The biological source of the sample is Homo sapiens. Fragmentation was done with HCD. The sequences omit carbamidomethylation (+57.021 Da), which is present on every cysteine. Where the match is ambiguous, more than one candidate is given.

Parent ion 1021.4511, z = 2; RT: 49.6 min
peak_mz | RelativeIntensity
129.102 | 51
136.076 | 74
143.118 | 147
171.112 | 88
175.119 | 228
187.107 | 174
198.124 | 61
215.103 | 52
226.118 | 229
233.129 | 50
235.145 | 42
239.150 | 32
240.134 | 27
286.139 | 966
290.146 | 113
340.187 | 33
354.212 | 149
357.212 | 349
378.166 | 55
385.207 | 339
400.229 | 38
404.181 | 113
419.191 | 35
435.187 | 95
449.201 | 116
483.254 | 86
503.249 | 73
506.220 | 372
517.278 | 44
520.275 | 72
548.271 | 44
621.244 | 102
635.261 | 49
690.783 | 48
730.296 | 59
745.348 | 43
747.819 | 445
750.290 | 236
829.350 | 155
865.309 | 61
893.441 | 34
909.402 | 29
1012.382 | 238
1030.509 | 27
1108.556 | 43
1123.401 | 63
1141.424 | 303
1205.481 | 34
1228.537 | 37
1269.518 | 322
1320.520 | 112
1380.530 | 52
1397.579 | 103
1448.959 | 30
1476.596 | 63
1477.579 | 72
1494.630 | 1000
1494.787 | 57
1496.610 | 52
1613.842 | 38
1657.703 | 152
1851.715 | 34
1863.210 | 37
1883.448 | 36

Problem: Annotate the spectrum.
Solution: 175.119 [y1 +R], 290.146 [y2 +D], 419.191 [y3 +E], 506.220 [y4 +S], 621.244 [y5 +D], 750.290 [y6 +E], 865.309 [y7 +D], 1012.382 [y8 +F], 1141.424 [y9 +E], 1269.518 [y10 +K], 635.261 [y10++], 1397.579 [y11 +Q], 1494.630 [y12 +P], 747.819 [y12++], 1657.703 [y13 +Y], 829.350 [y13++], 171.112 [b2 +GI], 286.139 [b3 +D], 385.207 [b4 +V], 548.271 [b5 +Y], 1030.509 [b9], 690.783 [y11-NH3++], 143.118 [a2], 357.212 [a4], 520.275 [a5], 187.107 [int DV-CO], 198.124 [int PQ-CO], 215.103 [int DV], 226.118 [int PQ], 354.212 [int PQK], 378.166 [int DVY], 483.254 [int PQKE], 517.278 [int YPQK], 745.348 [int PQKEFD], 136.076 [imm. Y]

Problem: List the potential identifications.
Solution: GIDVYPQKEFDEDSEDR
Estimated confidence: 99%
Runners-up: none

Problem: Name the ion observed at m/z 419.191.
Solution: The peak at m/z 419.191 belongs to y3, i.e. the last 3 residues (EDR), charge 1+.

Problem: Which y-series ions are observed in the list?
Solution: y1, y2, y3, y4, y5, y6, y7, y8, y9, y10, y11, y12 and y13.

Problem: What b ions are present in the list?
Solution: b2, b3, b4, b5 and b9.

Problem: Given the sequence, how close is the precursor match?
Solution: The error is -1.8 ppm, given a calculated m/z of 1021.4529.